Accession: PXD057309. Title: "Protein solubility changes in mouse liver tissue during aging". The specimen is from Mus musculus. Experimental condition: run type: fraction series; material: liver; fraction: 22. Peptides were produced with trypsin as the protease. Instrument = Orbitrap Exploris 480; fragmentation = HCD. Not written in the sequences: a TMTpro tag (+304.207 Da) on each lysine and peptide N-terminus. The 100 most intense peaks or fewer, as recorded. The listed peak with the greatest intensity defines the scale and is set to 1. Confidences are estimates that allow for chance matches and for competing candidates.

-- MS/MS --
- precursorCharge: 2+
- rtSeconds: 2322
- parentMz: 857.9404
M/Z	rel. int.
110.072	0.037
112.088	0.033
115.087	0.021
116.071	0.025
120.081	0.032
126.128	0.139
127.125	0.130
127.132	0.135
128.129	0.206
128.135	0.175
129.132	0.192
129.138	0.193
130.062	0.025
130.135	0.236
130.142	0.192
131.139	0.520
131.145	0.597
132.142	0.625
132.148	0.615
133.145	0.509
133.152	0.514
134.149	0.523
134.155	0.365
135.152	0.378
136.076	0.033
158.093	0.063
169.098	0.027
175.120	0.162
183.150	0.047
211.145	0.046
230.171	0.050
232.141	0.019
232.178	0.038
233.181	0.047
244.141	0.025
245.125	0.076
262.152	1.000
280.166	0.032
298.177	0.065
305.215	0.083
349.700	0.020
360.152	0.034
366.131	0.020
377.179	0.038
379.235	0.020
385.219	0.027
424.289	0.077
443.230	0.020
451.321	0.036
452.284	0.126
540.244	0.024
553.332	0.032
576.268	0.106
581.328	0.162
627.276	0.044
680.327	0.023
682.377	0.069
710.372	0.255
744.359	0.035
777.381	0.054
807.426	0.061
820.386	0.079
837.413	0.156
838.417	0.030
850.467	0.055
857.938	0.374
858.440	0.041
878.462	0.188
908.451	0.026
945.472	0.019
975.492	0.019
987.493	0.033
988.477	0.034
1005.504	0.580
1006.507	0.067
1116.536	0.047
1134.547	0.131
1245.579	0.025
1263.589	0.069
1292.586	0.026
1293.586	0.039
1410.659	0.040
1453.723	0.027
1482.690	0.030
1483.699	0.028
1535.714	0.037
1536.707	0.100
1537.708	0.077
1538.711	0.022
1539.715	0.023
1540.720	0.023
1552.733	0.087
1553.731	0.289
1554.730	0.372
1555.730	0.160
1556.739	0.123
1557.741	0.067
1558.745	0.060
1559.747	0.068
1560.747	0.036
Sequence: FEEPAPLSYDSR (confidence 0.99)
Modifications: only the fixed ones
Cleavages seen: 10 of 11
Observed mass: 1713.866 Da
Residues the ladder does not order: P6-L7
Interpreted peaks: 112.09 [Imm-R-NH3] | 120.08 [Imm-F] | 126.13 [reporter ion] | 127.13 [reporter ion] | 127.13 [reporter ion] | 128.13 [reporter ion] | 128.14 [reporter ion] | 129.13 [reporter ion] | 129.14 [reporter ion] | 130.14 [reporter ion] | 130.14 [reporter ion] | 131.14 [reporter ion] | 131.15 [reporter ion] | 132.14 [reporter ion] | 132.15 [reporter ion] | 133.15 [reporter ion] | 133.15 [reporter ion] | 134.15 [reporter ion] | 134.16 [reporter ion] | 135.15 [reporter ion] | 136.08 [Imm-Y] | 158.09 [y1-NH3] | 169.10 [internal PA] | 175.12 [y1] | 183.15 [internal PL-CO] | 211.15 [internal PL] | 244.14 [y2-H2O] | 245.13 [y2-NH3] | 262.15 [y2] | 280.17 [internal PLS-H2O] | 298.18 [internal PLS] | 305.22 [whole tag] | 360.15 [y3-NH3] | 366.13 [internal SYD] | 377.18 [y3] | 379.24 [internal PAPL] | 424.29 [a1] | 452.28 [b1] | 540.24 [y4] | 553.33 [a2] | 576.27 [internal PLSYD] | 581.33 [b2] | 627.28 [y5] | 682.38 [a3] | 710.37 [b3] | 807.43 [b4] | 820.39 [y7-NH3] | 837.41 [y7] | 838.42 [y7 isotope] | 850.47 [a5] | 857.94 [prec++] | 858.44 [prec++ isotope] | 878.46 [b5] | 908.45 [y8] | 987.49 [y9-H2O] | 988.48 [y9-NH3] | 1005.50 [y9] | 1006.51 [y9 isotope] | 1116.54 [y10-H2O] | 1134.55 [y10] | 1245.58 [y11-H2O] | 1263.59 [y11] | 1453.72 [b10]